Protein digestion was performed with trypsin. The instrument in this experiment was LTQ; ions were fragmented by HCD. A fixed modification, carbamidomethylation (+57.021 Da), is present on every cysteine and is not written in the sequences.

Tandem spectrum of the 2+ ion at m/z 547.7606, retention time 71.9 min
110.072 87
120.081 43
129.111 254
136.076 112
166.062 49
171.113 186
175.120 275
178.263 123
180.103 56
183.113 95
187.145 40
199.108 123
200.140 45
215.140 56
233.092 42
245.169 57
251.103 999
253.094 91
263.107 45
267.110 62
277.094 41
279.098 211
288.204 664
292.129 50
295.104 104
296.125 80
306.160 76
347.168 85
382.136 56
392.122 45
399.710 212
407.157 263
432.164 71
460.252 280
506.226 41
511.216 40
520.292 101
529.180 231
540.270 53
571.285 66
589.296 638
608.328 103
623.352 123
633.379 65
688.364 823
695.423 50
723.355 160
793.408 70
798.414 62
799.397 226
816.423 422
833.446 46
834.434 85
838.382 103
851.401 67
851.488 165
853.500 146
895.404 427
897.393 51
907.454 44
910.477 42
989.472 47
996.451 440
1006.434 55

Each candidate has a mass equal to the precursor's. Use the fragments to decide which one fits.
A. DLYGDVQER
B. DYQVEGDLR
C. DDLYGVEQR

Answer: B, DYQVEGDLR. b and y ions matched: 1 for A, 9 for B and 1 for C.

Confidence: confident, 99%
Labelled peaks:
m/z 136.076: imm Y
m/z 175.120: y1
m/z 251.103: a2
m/z 279.098: b2
m/z 288.204: y2
m/z 292.129: internal YQ
m/z 399.710: y7-H2O²⁺
m/z 407.157: b3
m/z 460.252: y4
m/z 506.226: b4
m/z 571.285: y5-H2O
m/z 589.296: y5
m/z 688.364: y6
m/z 798.414: y7-H2O
m/z 799.397: y7-NH3
m/z 816.423: y7